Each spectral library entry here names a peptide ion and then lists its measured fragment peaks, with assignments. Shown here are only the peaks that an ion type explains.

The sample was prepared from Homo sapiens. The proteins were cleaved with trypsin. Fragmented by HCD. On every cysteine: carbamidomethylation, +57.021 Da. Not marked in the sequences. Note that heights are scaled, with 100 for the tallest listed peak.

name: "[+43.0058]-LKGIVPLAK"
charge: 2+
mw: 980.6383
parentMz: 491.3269
Mz: [101.108, 129.102, 130.086, 147.113, 157.097, 171.113, 183.149, 197.129, 200.139, 201.123, 211.144, 218.150, 268.166, 282.180, 381.253, 398.278, 404.769, 410.277, 413.281, 428.288, 455.299, 527.355, 640.443, 697.459, 825.558]
RelativeIntensity: [1, 100, 5, 12, 4, 2, 2, 1, 1, 2, 2, 9, 4, 6, 1, 3, 4, 2, 13, 34, 1, 8, 1, 36, 2]
label: ["imm K", "a1", "y1-NH3", "y1", "b1", "internal-GI", "internal-PL-CO", "internal-VP", "y2-H2O", "y2-NH3", "internal-PL", "y2", "b2-NH3", "internal-PLA", "internal-VPLA", "internal-KGIV", "y8-NH3^2", "y4-H2O", "y8^2", "y4", "b4", "y5", "y6", "y7", "y8"]
Confidence in the match: 99%

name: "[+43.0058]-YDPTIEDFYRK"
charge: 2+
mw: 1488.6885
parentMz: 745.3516
Mz: [120.082, 129.103, 136.076, 147.113, 171.113, 179.082, 181.098, 185.092, 187.145, 197.129, 199.108, 207.077, 213.087, 215.139, 225.123, 243.134, 296.124, 314.136, 322.106, 466.277, 502.196, 584.806, 613.348, 728.373, 857.416, 970.506, 1071.544, 1150.590, 1168.603]
RelativeIntensity: [15, 12, 54, 14, 29, 93, 32, 10, 14, 13, 48, 72, 6, 61, 9, 35, 11, 8, 29, 10, 13, 17, 37, 48, 100, 59, 52, 12, 94]
label: ["imm F", "y1-H2O", "imm Y", "y1", "internal-PT-CO", "a1", "internal-PT-H2O", "internal-DP-CO", "internal-TI-CO", "internal-TI-H2O", "internal-PT", "b1", "internal-DP", "internal-TI", "internal-IE-H2O", "internal-IE", "internal-DPT-H2O", "internal-DPT", "b2", "y3", "b4-H2O", "y9^2", "y4", "y5", "y6", "y7", "y8", "y9-H2O", "y9"]
Confidence in the match: 99%

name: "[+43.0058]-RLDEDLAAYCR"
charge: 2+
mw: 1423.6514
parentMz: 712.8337
Mz: [112.088, 133.043, 136.076, 158.093, 175.120, 200.115, 318.123, 335.149, 411.195, 428.226, 481.186, 498.213, 569.253, 640.287, 655.270, 672.295, 704.323, 753.374, 868.401, 910.433, 927.464, 997.441, 1073.501, 1112.470, 1225.562]
RelativeIntensity: [12, 15, 61, 12, 52, 16, 37, 14, 40, 35, 15, 12, 14, 28, 42, 50, 50, 100, 22, 18, 22, 58, 13, 21, 16]
label: ["imm R-NH3", "imm C(cam)", "imm Y", "y1-NH3", "y1", "b1", "y2-NH3", "y2", "b3-NH3", "b3", "y3-NH3", "y3", "y4", "y5", "b5-NH3", "b5", "precursor-NH3^2", "y6", "y7", "b8-NH3", "b8", "y8", "b9-NH3", "y9", "y10"]
Confidence in the match: 99%